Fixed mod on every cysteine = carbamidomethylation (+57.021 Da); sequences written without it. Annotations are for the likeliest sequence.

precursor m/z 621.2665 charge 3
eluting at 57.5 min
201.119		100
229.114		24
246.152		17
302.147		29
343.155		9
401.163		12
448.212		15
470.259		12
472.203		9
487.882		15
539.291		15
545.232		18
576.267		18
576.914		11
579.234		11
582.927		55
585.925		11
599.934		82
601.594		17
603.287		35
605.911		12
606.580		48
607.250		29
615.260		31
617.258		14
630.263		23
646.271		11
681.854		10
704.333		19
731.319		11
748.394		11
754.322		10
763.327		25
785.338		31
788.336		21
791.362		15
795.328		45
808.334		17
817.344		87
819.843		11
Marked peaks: y5 = 603.29; y5++ = 302.15; y6 +T = 704.33; y11++ = 646.27; y13++ +AV = 731.32; y15++ +GD = 817.34; y15+++ = 545.23; y16+++ +L = 582.93; b2 +DL = 229.11; b4 +GD = 401.16; b5 +A = 472.20; y5-CH4SO = 539.29; y15-CH4SO++ = 785.34; y15-H2O++ = 808.33; a2 = 201.12; precursor-CH4SO+++ = 599.93; precursor-H2O+++ = 615.26
Proposed peptide: DLGDAVYSEGLTPM(ox)SPR + a calcium ion in place of two protons (+37.947 Da) (site open)
Confidence in the match: 40%

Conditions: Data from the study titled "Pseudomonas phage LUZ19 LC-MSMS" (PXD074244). The sample was obtained from Pseudomonas phage LUZ19. Proteomic characterisation of purified virions of the lytic Pseudomonas aeruginosa phage LUZ19, done alongside cryo-electron microscopy of the virion structure and cryo-electron tomography of its attachment to host cells. A single sample was analysed to identify the virion proteins. Digestion: trypsin. The mass spectrometer was impact II.